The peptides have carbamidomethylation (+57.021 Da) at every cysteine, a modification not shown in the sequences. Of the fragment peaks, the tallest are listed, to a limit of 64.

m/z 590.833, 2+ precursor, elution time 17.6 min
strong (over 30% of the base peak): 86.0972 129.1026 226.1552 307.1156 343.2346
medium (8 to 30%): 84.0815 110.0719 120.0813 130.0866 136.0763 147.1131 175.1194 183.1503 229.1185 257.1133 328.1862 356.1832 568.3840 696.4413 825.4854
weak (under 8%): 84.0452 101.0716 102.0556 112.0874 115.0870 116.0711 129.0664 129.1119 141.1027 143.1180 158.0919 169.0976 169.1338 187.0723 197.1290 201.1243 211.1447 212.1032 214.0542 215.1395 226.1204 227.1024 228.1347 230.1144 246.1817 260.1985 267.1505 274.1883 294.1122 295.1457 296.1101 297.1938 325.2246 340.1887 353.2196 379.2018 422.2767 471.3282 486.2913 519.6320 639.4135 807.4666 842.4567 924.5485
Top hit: (fo)-DLVEGAPKPVK
Confidence: probable
Mods: formylation on the N-terminus | Calculated mass: 1179.6499 Da | Matched intensity: 52% | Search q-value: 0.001 | Protein: Multifunctional fusion protein (rplJL, A0A0K2G9H7) | Order taken from the database: D1-L2
Matched peaks:
- 147.1131: y1
- 246.1817: y2
- 343.2346: y3
- 471.3282: y4
- 568.3840: y5
- 639.4135: y6
- 696.4413: y7
- 825.4854: y8
- 924.5485: y9
- 257.1133: b2
- 356.1832: b3
- 129.1026: y1-H2O
- 130.0866: y1-NH3
- 325.2246: y3-H2O
- 807.4666: y8-H2O
- 229.1185: a2
- 328.1862: a3
- 226.1204: GAP internal
- 297.1938: APK internal
- 422.2767: PKPV internal
- 84.0452: imm E-H2O
- 84.0815: imm K-NH3
- 86.0972: imm L/I
- 102.0556: imm E

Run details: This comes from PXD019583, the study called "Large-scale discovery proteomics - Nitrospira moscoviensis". Sample: Nitrospira moscoviensis. Sample conditions: strain: M-1; genome: NZ_CP011801.1; material: cells; medium: NOB mineral salts medium with nitrite; setting: membrane bioreactor, steady state; extract: membrane protein fraction (DDM solubilised). The enzyme used for digestion was trypsin. Source instrument: Q Exactive.